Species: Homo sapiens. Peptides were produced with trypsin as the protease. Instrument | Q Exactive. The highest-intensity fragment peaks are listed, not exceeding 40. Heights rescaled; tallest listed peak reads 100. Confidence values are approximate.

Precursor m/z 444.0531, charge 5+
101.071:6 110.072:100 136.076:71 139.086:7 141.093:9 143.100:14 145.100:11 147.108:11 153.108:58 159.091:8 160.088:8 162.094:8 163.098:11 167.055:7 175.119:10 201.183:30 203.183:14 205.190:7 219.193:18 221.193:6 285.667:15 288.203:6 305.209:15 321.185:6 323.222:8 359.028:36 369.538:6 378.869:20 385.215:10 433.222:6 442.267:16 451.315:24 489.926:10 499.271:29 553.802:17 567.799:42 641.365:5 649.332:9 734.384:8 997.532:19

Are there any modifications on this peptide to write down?
Yes - an iTRAQ 8-plex tag on the N-terminus and an iTRAQ 8-plex tag on K14.

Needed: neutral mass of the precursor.
With 1.00728 as the proton mass, (m/z − 1.00728) × 5 = 2215.229 Da.

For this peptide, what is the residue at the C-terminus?
That is lysine (K).

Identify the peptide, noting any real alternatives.
[+304.2054]-HQAQIDHYLGLANK[+304.2054] [0.99]

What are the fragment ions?
101.07: immonium Q, 110.07: immonium H, 136.08: immonium Y, 285.67: b2(2+), 305.21: tag ion, 321.19: b3(2+), 378.87: b7(3+), 385.22: b4(2+), 433.22: b8(3+), 442.27: b1, 451.32: y1, 489.93: b10(3+), 499.27: b6(2+), 567.80: b7(2+), 641.37: b3, 649.33: b8(2+), 734.38: b10(2+), 997.53: b6

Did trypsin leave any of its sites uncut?
It has none.

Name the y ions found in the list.
y1.

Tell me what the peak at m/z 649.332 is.
The peak at m/z 649.332 comes from b8(2+), that is, the first 8 residues (HQAQIDHY), charge 2+.

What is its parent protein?
Reticulon-4 (RTN4, Q9NQC3), residues 1158 to 1171.